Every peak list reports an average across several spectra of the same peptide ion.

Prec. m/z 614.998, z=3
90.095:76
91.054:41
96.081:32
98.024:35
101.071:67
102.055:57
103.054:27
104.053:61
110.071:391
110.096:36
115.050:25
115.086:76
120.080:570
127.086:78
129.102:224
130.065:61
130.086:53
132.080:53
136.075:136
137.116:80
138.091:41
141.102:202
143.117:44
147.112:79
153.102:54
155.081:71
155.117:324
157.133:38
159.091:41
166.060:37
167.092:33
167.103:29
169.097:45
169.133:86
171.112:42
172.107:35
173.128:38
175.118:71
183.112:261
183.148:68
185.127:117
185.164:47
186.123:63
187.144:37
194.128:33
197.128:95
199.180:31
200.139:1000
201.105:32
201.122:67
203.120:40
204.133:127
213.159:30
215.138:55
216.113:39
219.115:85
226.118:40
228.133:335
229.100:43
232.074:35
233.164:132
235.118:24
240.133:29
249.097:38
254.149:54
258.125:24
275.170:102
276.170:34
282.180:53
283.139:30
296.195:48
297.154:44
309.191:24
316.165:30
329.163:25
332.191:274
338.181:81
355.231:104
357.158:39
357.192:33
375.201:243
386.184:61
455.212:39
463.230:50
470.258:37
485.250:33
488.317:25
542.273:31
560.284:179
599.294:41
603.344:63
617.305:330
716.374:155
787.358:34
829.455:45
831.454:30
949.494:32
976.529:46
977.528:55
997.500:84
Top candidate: M(ox)AEK(+8)RNIFLVGPMGAGK
Confidence: 0.99
Modified residues: oxidation on M1 and a heavy SILAC label on K4
Chemical formula: C74[13C]6H135N21[15N]2O22S2
Monoisotopic mass: 1841.9735 Da
Explained intensity: 34%
Annotated peaks: 102.055 immonium E; 104.053 immonium M; 120.080 immonium F; 129.102 y1-H2O; 130.086 y1-NH3; 138.091 y3(2+); 147.112 y1; 155.081 b2-CH4SO; 186.123 y2-H2O; 204.133 y2; 254.149 int VGP; 275.170 y3; 276.170 y3 isotope; 332.191 y4; 357.158 int PMGA; 375.201 int NIF; 463.230 y5; 560.284 y6; 617.305 y7; 716.374 y8; 829.455 y9; 976.529 y10; 977.528 y10 isotope; 997.500 b8-NH3

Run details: Sample source (organism): Escherichia coli. MS2 fragmentation method: HCD.